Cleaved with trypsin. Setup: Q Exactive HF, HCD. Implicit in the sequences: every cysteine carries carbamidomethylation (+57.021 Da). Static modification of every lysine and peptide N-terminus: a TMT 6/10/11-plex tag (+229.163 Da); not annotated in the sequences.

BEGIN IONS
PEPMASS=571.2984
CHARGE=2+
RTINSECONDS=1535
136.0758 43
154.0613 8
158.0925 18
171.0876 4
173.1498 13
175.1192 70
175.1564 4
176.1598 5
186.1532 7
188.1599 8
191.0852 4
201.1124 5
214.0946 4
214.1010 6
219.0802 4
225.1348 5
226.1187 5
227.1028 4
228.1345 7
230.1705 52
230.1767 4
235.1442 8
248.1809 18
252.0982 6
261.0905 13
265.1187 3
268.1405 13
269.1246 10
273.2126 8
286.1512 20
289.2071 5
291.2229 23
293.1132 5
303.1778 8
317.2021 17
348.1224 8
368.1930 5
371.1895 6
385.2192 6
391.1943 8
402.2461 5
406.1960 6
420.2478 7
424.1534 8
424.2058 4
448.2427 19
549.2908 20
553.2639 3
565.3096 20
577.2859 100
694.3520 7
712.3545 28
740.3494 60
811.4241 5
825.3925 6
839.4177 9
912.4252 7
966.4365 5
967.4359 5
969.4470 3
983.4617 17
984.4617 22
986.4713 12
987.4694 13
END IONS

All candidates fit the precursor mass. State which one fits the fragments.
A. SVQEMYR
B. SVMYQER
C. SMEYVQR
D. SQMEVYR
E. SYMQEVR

Select C (SMEYVQR).

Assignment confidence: secure, 99%
Peak annotations: 136.0758 immonium Y; 158.0925 y1-NH3; 175.1192 y1; 228.1345 internal VQ; 230.1705 intact tag; 261.0905 internal ME; 265.1187 internal EY-CO; 286.1512 y2-NH3; 289.2071 a1; 293.1132 internal EY; 303.1778 y2; 317.2021 b1; 385.2192 y3-NH3; 402.2461 y3; 420.2478 a2; 424.1534 internal MEY; 448.2427 b2; 549.2908 a3; 565.3096 y4; 577.2859 b3; 694.3520 y5; 712.3545 a4; 740.3494 b4; 811.4241 a5; 825.3925 y6; 839.4177 b5